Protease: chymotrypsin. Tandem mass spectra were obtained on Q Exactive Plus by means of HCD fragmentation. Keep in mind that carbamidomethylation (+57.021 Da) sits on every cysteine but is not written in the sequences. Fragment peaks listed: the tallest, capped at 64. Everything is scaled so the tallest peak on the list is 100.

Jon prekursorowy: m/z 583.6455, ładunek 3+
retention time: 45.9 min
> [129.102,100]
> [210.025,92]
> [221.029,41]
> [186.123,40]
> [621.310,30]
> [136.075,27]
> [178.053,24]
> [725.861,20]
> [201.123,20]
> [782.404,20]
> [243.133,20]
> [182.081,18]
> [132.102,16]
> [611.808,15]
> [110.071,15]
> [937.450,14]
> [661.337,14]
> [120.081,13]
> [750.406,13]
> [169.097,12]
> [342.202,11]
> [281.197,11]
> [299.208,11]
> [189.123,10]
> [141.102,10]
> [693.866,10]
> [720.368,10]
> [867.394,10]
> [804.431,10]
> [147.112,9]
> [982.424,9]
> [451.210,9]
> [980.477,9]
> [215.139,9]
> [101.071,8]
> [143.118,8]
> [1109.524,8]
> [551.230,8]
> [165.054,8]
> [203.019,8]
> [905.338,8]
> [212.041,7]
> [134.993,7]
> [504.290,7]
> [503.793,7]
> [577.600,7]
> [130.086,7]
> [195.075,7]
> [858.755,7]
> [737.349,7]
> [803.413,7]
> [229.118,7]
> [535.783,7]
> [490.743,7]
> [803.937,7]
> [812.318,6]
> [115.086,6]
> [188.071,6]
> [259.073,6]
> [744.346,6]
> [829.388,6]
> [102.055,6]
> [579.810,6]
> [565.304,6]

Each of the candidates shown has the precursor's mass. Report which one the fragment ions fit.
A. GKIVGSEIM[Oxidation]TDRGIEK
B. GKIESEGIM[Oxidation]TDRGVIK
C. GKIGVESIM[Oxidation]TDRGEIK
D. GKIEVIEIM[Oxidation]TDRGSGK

Candidate D. Matched b and y ions: 5 for A, 6 for B, 5 for C and 13 for D.

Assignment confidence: firm
Labelled peaks: 129.102: y1-H2O+; 186.123: b2+; 725.861: y13++; 782.404: y14++; 611.808: y11++; 661.337: y12++; 750.406: y14-CH4SO++; 169.097: b2-NH3+; 342.202: int. IEV; 281.197: b3-H2O+; 299.208: b3+; 141.102: b3-H2O++; 693.866: y13-CH4SO++; 720.368: y7+; 867.394: y8+; 147.112: y1+; 980.477: y9+; 1109.524: y10+; 504.290: y5+; 130.086: y1-NH3+; 490.743: y9++; 102.055: imm E; 579.810: y11-CH4SO++